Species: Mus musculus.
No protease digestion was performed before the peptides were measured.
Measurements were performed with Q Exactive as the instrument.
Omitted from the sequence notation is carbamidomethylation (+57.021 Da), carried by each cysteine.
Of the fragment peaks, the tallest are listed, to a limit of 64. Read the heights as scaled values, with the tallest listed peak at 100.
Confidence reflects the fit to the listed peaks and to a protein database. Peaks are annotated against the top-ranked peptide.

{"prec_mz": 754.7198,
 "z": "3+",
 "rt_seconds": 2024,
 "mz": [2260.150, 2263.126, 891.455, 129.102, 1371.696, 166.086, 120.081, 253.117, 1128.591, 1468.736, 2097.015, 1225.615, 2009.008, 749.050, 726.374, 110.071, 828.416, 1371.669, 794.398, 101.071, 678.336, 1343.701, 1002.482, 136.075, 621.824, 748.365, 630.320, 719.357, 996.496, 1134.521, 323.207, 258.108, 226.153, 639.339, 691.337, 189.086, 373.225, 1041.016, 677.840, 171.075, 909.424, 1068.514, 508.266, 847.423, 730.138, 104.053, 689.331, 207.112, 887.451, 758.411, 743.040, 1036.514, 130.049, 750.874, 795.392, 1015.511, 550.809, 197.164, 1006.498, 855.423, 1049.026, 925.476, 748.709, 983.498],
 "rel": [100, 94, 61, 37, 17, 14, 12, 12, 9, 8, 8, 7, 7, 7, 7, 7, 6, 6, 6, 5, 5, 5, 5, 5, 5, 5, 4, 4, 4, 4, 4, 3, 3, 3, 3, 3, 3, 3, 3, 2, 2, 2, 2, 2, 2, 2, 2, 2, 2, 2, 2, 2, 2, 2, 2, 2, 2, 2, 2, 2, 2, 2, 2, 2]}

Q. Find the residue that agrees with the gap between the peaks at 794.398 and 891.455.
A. That is a gap of 97.057, so it matches proline (P) (residue mass 97.053).

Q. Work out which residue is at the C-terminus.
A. Residue: phenylalanine (F).

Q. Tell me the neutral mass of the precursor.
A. Take the m/z, subtract 1.00728, multiply what remains by 3, and you get 2261.138 Da.

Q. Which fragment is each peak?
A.
166.086 y1 +F
253.117 y2 +S
794.398 y7
891.455 y8 +P
1134.521 y10 +NE
373.225 b3 +KML
630.320 b5 +QE
758.411 b6 +K
1015.511 b8 +QE
508.266 b8 2+
1128.591 b9 +L
621.824 b10 2+ +N
1371.696 b11 +E
1468.736 b12 +P
2097.015 b18
1049.026 b18 2+
1002.482 y9-H2O
1225.615 b10-NH3
677.840 b11-NH3 2+
726.374 b12-NH3 2+
996.496 b17-H2O 2+
748.709 prec-H2O 3+
749.050 prec-NH3 3+
323.207 internal PPK
639.339 internal PPKQST
101.071 immonium Q
104.053 immonium M
120.081 immonium F

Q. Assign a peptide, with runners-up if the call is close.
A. KMLQEKQELNEPPKQSTSF (99%)

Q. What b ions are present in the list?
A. b3, b5, b6, b8, b9, b10, b11, b12 and b18.

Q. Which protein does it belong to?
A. PDZ and LIM domain protein 1 (Pdlim1, O70400), residues 196 to 214.

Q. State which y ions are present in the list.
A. y1, y2, y7, y8 and y10.

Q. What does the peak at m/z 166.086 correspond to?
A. The m/z 166.086 peak is y1, meaning the last residue (F), charge 1+.